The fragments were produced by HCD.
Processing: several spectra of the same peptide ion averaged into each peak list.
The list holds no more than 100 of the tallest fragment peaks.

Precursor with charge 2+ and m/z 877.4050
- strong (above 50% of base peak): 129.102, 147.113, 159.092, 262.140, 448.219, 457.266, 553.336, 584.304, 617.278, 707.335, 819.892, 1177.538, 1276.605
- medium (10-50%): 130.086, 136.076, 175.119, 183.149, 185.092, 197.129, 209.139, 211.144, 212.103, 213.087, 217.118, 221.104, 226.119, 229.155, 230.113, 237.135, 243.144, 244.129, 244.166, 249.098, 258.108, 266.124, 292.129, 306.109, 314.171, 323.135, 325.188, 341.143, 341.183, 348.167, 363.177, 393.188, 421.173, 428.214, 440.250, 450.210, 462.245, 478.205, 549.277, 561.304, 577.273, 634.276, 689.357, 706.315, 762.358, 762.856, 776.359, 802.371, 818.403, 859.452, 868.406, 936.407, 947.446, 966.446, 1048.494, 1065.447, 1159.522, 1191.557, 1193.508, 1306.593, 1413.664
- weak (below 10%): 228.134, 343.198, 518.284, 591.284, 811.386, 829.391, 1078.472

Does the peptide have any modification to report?
Nope.

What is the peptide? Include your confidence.
DPQHVETEEQLWDK
How sure: 0.99

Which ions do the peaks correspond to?
y1-H2O (129.10), y1-NH3 (130.09), y1 (147.11), imm W (159.09), a2 (185.09), int(HV-CO) (209.14), b2 (213.09), int(PQ) (226.12), int(EQ-CO) (230.11), int(HV) (237.14), y2-H2O (244.13), int(EQ) (258.11), y2 (262.14), int(QH) (266.12), b3-H2O (323.14), b3 (341.14), int(PQH) (363.18), y3 (448.22), a4 (450.21), int(PQHV) (462.25), b4 (478.21), a5 (549.28), y4 (561.30), b5 (577.27), int(PQHVE) (591.28), y5 (689.36), b6 (706.32), y11 2+ (707.34), y12-H2O 2+ (762.36), y12-NH3 2+ (762.86), y13-NH3 2+ (811.39), y6 (818.40), y13 2+ (819.89), precursor-H2O 2+ (868.41), b8 (936.41), y7 (947.45), y8 (1048.49), b9 (1065.45), y9-H2O (1159.52), y9 (1177.54), b10 (1193.51), y10 (1276.61), b11 (1306.59), y11 (1413.66)

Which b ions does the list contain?
b2, b3, b4, b5, b6, b8, b9, b10 and b11.

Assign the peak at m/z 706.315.
m/z 706.315, ion b6, the first 6 residues (DPQHVE), charge 1+.